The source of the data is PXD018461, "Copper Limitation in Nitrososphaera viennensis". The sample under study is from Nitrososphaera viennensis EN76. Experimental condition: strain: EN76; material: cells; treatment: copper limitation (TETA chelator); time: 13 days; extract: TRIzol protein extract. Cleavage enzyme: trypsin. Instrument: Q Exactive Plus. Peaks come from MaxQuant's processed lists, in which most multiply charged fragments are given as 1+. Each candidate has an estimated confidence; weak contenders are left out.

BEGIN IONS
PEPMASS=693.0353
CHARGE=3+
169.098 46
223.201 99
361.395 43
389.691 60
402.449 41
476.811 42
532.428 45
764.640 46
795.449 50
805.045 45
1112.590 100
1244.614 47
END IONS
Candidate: APPIVEC[Carbamidomethyl]VVSMVLADHAIR [60%]
Observed mass: 2076.084 Da
Peak labels: y(7) at 795.449, y(10) +SMV at 1112.590, b(2) +AP at 169.098